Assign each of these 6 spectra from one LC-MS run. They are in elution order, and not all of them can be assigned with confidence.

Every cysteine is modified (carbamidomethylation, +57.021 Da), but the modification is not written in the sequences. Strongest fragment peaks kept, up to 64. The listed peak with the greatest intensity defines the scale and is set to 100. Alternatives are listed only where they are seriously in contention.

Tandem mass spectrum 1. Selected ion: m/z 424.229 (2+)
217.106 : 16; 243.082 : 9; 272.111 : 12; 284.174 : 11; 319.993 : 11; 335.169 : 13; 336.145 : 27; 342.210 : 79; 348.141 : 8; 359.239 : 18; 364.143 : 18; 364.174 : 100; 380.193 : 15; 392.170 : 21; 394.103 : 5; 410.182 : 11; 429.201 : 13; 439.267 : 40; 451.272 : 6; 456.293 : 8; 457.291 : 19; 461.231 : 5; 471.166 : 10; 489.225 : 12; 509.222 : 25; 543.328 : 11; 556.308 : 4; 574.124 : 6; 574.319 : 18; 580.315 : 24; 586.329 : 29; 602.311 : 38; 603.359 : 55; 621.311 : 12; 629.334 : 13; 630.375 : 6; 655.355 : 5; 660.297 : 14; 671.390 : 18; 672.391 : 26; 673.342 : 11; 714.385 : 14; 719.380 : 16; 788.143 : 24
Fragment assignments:
y3	359.239
y4	456.293
y5	603.359
b3	392.170
b4	489.225
b5	602.311
b6	673.342
y3-NH3	342.210
y4-NH3	439.267
y5-NH3	586.329
a2	217.106
a3	364.174
Best match: [Acetyl]-MAFPLAR
Posterior probability: 45%

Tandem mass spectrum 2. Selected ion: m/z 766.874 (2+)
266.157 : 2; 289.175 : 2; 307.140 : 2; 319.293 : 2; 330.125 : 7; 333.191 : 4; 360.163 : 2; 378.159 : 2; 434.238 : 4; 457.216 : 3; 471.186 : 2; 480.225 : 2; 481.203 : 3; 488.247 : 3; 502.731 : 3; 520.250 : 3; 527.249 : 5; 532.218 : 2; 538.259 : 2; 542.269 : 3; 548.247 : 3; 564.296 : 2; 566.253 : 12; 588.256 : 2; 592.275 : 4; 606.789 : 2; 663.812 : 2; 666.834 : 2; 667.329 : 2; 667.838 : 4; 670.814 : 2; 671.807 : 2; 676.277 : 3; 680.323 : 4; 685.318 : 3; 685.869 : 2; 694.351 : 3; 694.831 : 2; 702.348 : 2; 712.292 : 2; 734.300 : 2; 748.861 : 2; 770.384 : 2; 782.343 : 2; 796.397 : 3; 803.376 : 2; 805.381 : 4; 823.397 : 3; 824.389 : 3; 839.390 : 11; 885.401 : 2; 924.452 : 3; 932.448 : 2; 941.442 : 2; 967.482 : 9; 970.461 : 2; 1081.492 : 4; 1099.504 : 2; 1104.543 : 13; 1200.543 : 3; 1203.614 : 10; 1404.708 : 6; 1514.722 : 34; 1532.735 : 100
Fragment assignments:
y6	839.390
y7	967.482
y8	1104.543
b4	566.253
b5	694.351
b6	823.397
y4-NH3	564.296
b4-H2O	548.247
b6-H2O	805.381
b10-H2O++	670.814
prec	1532.735
Best match: YHQHKEESYRR
Posterior probability: 50%

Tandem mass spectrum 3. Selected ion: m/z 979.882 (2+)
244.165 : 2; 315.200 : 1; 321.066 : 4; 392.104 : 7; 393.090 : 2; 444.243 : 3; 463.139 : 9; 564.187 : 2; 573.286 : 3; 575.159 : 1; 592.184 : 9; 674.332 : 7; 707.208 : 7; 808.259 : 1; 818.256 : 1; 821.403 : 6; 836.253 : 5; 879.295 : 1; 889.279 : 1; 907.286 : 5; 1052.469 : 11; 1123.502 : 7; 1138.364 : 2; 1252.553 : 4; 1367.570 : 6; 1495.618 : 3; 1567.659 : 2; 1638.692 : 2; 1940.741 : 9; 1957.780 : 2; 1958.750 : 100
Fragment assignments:
y2	244.165
y3	315.200
y4	444.243
y5	573.286
y6	674.332
y7	821.403
y9	1052.469
y10	1123.502
y13	1495.618
b2	321.066
b3	392.104
b4	463.139
b5	592.184
b6	707.208
b8-NH3	889.279
a5	564.187
Best match: CCAAEDQAACFTEEAPK picked at isotope +1
Posterior probability: 90%
Chemical formula: C78H120N22O31S3

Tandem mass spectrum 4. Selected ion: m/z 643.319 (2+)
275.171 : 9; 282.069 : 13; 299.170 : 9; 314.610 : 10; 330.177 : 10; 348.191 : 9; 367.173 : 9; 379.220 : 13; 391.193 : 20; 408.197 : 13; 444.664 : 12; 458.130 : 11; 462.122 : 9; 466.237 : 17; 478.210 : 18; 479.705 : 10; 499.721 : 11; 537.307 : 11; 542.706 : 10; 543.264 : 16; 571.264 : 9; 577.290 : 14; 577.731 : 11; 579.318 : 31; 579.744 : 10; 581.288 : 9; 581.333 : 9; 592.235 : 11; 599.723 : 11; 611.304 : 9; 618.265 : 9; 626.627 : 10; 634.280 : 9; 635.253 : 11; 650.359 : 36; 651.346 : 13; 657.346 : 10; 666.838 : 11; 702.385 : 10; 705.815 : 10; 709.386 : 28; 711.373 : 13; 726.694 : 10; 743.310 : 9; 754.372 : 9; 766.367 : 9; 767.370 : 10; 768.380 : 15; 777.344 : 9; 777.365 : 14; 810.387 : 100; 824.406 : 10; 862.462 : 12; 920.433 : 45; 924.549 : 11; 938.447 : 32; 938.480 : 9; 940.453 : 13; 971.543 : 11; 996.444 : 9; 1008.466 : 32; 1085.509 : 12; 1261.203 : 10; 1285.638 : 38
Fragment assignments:
y4	466.237
y5	579.318
y6	650.359
y7	810.387
y8	938.447
y9	1085.509
y9++	543.264
b3	348.191
b3-H2O	330.177
b5-H2O	618.265
Best match: VTFQCAIGYAR
Posterior probability: 95%
Chemical formula: C57H88N16O16S | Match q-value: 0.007

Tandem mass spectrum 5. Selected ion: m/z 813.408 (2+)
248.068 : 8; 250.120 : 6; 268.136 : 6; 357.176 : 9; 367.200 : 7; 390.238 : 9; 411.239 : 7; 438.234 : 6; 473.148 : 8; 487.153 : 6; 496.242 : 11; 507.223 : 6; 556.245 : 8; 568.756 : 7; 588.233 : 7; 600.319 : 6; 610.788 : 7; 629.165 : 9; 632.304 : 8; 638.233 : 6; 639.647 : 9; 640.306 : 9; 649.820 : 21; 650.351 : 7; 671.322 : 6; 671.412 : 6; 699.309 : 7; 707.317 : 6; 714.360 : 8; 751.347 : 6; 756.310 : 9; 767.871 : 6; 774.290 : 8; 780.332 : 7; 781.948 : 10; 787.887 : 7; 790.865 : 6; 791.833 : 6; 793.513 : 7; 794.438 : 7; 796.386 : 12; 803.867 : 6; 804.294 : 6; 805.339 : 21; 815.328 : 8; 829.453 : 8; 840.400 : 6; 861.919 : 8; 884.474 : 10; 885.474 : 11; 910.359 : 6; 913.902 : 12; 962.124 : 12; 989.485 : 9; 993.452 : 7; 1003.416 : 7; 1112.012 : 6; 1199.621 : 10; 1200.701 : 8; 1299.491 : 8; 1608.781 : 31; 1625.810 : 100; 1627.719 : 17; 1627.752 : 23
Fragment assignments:
y7	829.453
y8	989.485
y10	1199.621
y10++	600.319
y12++	714.360
b5-NH3	507.223
b7-NH3	780.332
b9-NH3	993.452
prec	1625.810
Best match: TPNNPLCNVDLVNR
Posterior probability: 80%

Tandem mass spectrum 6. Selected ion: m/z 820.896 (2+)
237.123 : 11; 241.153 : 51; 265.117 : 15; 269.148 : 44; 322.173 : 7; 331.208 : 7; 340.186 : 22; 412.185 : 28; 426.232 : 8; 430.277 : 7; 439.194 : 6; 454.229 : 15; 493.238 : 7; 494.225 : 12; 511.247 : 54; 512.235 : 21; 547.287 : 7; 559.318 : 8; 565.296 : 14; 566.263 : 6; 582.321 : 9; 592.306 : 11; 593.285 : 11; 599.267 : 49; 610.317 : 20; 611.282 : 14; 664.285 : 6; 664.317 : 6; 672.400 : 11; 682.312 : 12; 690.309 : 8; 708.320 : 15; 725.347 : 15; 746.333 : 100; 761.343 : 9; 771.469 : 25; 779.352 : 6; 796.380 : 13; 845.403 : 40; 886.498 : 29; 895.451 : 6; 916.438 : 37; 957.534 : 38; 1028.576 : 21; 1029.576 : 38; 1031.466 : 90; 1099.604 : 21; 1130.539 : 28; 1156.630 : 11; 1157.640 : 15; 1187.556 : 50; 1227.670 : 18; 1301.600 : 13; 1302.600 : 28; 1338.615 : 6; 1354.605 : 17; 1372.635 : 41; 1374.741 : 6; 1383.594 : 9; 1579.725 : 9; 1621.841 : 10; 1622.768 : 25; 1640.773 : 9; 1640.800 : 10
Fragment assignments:
y6	746.333
y11	1187.556
y13	1301.600
b3	340.186
b5	454.229
b10	895.451
b14	1338.615
b3-H2O	322.173
a5	426.232
prec	1640.773
Best match: IPEGGEGIAANDVDQR
Posterior probability: 20%
Could also be: IPEGGGEIAANDVDQR - 5%
Another precursor seems to contribute: TYFAGAAADVLEVGVR (2+), giving b2 265.117, y3 331.208, b3 412.185, y4 430.277, y5 559.318, b6 611.282, y6 672.400, y7 771.469, y8 886.498, y9 957.534, y10 1028.576, y11 1099.604, y12 1156.630, y13 1227.670, y14 1374.741

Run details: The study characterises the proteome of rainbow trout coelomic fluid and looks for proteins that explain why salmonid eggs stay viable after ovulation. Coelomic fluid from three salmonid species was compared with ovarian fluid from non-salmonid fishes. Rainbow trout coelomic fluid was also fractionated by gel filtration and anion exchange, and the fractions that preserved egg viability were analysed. The peptides result from digestion with trypsin. The peptides were measured on timsTOF Pro.